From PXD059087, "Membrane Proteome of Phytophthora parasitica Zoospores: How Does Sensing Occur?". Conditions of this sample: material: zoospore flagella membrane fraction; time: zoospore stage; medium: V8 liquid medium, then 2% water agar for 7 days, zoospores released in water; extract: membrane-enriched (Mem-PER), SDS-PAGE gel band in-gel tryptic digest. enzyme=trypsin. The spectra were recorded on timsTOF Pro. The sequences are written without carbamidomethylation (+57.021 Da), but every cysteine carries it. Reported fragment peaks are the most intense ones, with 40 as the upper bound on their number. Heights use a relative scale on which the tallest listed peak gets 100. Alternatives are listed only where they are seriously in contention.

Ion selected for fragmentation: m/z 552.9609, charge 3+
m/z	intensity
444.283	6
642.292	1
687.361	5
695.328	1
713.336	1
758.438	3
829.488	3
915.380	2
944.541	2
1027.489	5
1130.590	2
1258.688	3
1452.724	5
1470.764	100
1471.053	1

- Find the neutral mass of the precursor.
  The calculation (m/z − 1.00728) × 3 returns 1655.861 Da.

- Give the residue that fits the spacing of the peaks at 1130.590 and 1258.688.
  The gap equals 128.098 and corresponds to lysine (K), which has a residue mass of 128.095.

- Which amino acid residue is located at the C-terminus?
  The residue is lysine (K).

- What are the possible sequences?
  * SVPDKWDASNIPSLK 99%

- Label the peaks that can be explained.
  444.283,y4
758.438,y7
829.488,y8
1130.590,y10
1258.688,y11
687.361,y12^2
1470.764,y13
642.292,int. PDKWD

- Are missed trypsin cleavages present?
  Missed after K5; count 1.

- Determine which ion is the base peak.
  m/z 1470.764 corresponds to y13, i.e. the last 13 residues (PDKWDASNIPSLK), charge 1+.

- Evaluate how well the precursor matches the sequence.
  Calc. m/z 552.9579, error +5.4 ppm.

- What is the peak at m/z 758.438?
  Peak at m/z 758.438, assigned y7: the last 7 residues (SNIPSLK), charge 1+.